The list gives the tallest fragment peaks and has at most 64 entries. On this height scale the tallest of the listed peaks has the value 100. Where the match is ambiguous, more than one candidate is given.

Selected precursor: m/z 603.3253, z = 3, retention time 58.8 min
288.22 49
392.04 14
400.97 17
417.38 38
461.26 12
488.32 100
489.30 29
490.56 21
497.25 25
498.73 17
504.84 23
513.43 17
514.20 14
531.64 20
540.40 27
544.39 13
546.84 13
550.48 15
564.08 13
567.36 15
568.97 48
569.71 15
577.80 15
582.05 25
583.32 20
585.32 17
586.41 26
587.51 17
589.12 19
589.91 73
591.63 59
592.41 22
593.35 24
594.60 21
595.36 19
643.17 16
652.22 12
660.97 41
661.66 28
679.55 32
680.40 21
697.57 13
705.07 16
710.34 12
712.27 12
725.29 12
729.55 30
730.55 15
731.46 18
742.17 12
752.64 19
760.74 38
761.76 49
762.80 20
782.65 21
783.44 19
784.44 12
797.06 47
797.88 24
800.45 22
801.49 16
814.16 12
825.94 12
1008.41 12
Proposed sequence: TGEYMQKGIAQLAELR (prob. 99%)
Modifications: none
Chemical formula: C78H130N22O25S
Mass error: +13.4 ppm
Backbone bonds with an ion: 6 of 15
Measured neutral mass: 1806.954 Da
Order not shown by the fragments: T1-Y4, M5-Q6, K7-I9, Q11-L12, E14-R16
Assigned peaks: 288.22 [y2 or b3], 417.38 [y3], 488.32 [y4], 489.30 [y4 13C], 504.84 [b9^2], 540.40 [b10^2], 660.97 [b12^2], 679.55 [y12^2], 710.34 [b6], 729.55 [y6], 730.55 [y6 13C], 760.74 [b14^2 or y13^2], 800.45 [y7], 1008.41 [b9]

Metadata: Cells washed in phosphate buffer, sonicated, proteins precipitated with 2D Clean-Up kit, resuspended in urea buffer; label-free LC-MS/MS on Orbitrap Fusion. Recorded for this sample: organism: Azotobacter chroococcum; strain: NCIMB 8003; material: cells. Digestion: trypsin. Acquisition details: instrument Orbitrap Fusion, fragmentation CID. Fragment masses are of low resolution, good to about 0.5 m/z.